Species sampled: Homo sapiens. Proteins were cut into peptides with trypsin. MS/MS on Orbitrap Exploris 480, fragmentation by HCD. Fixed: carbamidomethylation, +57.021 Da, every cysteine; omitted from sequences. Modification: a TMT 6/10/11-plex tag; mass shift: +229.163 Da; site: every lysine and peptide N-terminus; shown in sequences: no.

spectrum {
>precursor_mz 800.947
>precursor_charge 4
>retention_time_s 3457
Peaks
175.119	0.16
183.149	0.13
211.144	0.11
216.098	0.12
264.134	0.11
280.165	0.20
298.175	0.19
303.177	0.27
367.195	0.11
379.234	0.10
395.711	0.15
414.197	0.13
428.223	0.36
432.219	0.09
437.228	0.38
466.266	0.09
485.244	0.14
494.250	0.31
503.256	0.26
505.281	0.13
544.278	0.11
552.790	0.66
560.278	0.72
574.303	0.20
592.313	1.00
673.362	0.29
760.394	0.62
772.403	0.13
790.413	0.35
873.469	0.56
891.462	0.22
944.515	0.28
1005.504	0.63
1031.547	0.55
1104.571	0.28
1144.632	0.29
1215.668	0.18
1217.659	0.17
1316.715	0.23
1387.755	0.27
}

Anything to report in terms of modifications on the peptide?
Negative.

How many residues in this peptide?
Residues: 30.

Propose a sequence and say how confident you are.
SSTSPTTNVLLSPLSVATALSALSLGAEQR 0.99

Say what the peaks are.
* 175.119 = y1
* 183.149 = int(PL-CO)
* 211.144 = int(PL)
* 216.098 = int(TN)
* 280.165 = int(LSP-H2O)
* 298.175 = int(LSP)
* 303.177 = y2
* 414.197 = int(PTTN)
* 432.219 = y3
* 485.244 = y4-H2O
* 503.256 = y4
* 505.281 = b3
* 560.278 = y5
* 574.303 = b4-H2O
* 592.313 = b4
* 673.362 = y6
* 760.394 = y7
* 772.403 = b6-H2O
* 790.413 = b6
* 873.469 = y8
* 891.462 = b7
* 944.515 = y9
* 1005.504 = b8
* 1031.547 = y10
* 1104.571 = b9
* 1144.632 = y11
* 1215.668 = y12
* 1217.659 = b10
* 1316.715 = y13
* 1387.755 = y14

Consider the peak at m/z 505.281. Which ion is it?
You are looking at b3 at m/z 505.281, which corresponds to the first 3 residues (SST), charge 1+.

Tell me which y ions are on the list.
y1, y2, y3, y4, y5, y6, y7, y8, y9, y10, y11, y12, y13 and y14.